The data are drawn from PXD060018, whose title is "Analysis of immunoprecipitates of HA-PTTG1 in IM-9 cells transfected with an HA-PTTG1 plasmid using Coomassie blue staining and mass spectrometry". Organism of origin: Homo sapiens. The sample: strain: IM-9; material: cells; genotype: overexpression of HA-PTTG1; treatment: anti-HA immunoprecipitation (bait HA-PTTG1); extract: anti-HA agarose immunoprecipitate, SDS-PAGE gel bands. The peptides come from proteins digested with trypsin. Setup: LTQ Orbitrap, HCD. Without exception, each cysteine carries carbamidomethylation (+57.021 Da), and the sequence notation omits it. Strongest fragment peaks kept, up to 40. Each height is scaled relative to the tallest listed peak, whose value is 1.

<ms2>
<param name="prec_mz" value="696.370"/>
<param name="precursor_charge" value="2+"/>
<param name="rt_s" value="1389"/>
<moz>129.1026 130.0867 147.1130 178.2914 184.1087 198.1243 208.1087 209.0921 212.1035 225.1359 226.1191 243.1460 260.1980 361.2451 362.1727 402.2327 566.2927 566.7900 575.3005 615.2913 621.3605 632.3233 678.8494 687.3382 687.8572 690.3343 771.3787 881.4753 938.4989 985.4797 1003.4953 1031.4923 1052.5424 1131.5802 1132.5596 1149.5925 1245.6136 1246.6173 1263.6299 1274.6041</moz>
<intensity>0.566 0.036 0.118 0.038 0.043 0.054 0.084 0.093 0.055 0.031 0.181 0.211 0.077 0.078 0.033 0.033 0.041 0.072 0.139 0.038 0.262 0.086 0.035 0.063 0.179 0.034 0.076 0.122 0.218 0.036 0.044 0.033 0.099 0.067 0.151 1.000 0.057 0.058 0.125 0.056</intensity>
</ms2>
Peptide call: KNPNGPYPYTLK, 99%
Mods: none
Calculated monoisotopic mass: 1390.7245 Da
Share of listed intensity explained: 85%
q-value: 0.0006
Neutral mass: 1390.725 Da
Specificity: one end was not made by the enzyme
Assignments:
147.11	y1
260.20	y2
361.25	y3
621.36	y5
881.48	y7
938.50	y8
1052.54	y9
1149.59	y10
575.30	y10^2+
1263.63	y11
632.32	y11^2+
243.15	b2
771.38	b7
1031.49	b9
1245.61	b11
129.10	y1-H2O
130.09	y1-NH3
1131.58	y10-H2O
566.29	y10-H2O^2+
566.79	y10-NH3^2+
1246.62	y11-NH3
225.14	b2-H2O
226.12	b2-NH3
1003.50	a9
687.86	p-NH3^2+
184.11	internal NP-CO
212.10	internal NP
362.17	internal PYT